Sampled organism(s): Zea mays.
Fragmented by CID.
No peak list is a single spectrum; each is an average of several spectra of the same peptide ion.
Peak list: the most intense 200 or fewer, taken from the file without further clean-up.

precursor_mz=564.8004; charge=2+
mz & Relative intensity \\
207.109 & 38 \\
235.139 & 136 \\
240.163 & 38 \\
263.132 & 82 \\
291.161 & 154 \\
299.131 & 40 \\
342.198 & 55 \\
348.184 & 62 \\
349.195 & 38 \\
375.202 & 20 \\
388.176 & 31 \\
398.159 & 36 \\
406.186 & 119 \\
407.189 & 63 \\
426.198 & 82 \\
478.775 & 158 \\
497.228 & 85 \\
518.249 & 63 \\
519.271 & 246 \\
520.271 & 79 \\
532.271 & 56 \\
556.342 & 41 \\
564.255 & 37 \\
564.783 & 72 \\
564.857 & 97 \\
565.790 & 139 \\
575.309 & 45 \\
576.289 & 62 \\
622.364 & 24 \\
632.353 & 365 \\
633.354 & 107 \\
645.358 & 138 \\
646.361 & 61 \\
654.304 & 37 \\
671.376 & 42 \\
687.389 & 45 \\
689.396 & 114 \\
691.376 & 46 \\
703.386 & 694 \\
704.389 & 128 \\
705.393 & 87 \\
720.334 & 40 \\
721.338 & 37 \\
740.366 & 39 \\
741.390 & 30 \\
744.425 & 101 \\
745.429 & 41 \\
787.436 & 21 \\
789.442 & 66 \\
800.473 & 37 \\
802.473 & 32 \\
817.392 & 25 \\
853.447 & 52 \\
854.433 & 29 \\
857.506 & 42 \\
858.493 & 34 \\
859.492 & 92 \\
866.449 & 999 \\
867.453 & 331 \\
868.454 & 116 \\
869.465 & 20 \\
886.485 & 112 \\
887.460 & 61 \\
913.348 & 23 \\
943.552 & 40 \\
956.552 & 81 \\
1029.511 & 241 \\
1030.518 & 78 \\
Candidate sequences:
- VYYAILDSGK | 99%
Modified residues: none; Formula: C53H81N11O16; Calculated mass: 1127.5863 Da; Residues whose order the peaks leave open: S8-K10
Explained peaks:
235.139  a2
263.132  b2
291.161  y3
342.198  internal-ILD
348.184  internal-YAI
388.176  y4-H2O
398.159  internal-YYA
406.186  y4
407.189  y4 M+1
426.198  b3
497.228  b4
519.271  y5
520.271  y5 M+1
564.783  precursor++
632.353  y6
633.354  y6 M+1
703.386  y7
704.389  y7 M+1
705.393  y7 M+2
866.449  y8
867.453  y8 M+1
868.454  y8 M+2
869.465  y8 M+3
1029.511  y9
1030.518  y9 M+1